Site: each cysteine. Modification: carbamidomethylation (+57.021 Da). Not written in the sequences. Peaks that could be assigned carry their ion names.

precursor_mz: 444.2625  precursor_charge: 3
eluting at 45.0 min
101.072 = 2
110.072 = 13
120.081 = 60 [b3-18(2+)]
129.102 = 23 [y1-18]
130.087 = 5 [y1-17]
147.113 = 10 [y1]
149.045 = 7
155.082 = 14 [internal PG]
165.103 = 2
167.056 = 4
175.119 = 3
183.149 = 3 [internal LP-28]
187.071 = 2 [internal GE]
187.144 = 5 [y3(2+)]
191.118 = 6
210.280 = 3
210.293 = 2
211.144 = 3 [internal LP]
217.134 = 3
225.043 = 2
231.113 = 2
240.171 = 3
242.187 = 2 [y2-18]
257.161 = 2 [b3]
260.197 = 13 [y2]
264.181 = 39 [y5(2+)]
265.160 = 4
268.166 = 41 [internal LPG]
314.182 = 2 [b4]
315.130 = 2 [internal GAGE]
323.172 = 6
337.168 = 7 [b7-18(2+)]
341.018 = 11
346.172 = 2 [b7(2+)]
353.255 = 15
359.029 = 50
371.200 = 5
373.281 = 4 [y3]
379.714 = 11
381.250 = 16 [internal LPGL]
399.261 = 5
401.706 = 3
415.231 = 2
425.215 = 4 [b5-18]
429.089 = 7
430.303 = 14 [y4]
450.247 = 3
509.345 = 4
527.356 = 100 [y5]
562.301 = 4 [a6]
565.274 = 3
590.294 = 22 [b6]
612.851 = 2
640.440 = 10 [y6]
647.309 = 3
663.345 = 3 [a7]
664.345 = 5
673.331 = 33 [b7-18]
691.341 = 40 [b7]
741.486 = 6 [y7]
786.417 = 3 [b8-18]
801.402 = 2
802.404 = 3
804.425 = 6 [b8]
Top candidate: KGAGEFTLPGLLK, confident, 99%
PTMs: none
Elemental formula: C62H103N15O17
Theoretical neutral mass: 1329.7656 Da
Precursor error: +0.0 ppm
Explained intensity: 72%
Backbone bonds with an ion: 9 of 12
Source protein: DNA-binding protein (H16_B1248, Q0K1T6)
Location: 93-105
Precursor neutral mass: 1329.766 Da
Likely interfering peptide: AFQMHPFKPLVLHVDFQR, 5+, precursor 442.84. Ions: 175.119 [y1]; 450.247 [y3]; 565.274 [y4]; 664.345 [y5]; 801.402 [y6]

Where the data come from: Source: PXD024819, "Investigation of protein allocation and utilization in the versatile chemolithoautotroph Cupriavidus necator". Sample source (organism): Cupriavidus necator H16. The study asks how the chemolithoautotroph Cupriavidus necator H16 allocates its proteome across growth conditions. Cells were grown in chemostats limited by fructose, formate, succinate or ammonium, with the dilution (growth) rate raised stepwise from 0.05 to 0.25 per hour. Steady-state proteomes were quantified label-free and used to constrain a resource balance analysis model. Experimental condition: strain: H16 (DSM 428); genome: GCA_000009285.2; material: whole cells; setting: chemostat steady state; medium: minimal medium, ammonium limitation (fructose carbon source); dilution rate: 0.25 per hour. Protease used: trypsin. Recorded with HCD fragmentation (instrument: Q Exactive HF).